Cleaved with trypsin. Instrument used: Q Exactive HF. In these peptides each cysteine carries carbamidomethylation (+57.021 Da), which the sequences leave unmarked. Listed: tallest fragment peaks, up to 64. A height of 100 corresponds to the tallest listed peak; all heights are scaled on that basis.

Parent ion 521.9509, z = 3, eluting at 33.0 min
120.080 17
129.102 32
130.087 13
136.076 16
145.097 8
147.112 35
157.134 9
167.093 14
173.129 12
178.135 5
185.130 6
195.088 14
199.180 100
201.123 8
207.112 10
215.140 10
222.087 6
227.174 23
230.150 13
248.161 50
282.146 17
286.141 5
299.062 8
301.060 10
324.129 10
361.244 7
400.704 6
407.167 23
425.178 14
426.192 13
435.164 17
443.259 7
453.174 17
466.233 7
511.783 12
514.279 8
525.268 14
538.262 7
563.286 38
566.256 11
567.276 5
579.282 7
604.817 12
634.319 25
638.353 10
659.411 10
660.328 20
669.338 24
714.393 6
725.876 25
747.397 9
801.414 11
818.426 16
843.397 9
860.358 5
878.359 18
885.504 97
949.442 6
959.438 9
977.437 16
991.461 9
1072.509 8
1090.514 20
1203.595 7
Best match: LLEEGHPEAQVITK (very strong)
Elemental formula: C69H114N18O23
Mass error: +0.3 ppm
Explained intensity: 56%
Cleavages seen: 9 of 13
Measured neutral mass: 1562.831 Da
Peak assignments: 129.102 y1-H2O | 130.087 y1-NH3 | 147.112 y1 | 167.093 GH-CO internal | 195.088 GH internal | 199.180 a2 | 215.140 IT internal | 227.174 b2 | 230.150 y2-H2O | 248.161 y2 | 324.129 EGH internal | 361.244 y3 | 443.259 y8++ | 453.174 EEGH internal | 511.783 y9++ | 525.268 PEAQV internal | 604.817 y11++ | 638.353 PEAQVI internal | 659.411 y6 | 660.328 y12-H2O++ | 669.338 y12++ | 725.876 y13++ | 885.504 y8 | 1203.595 b11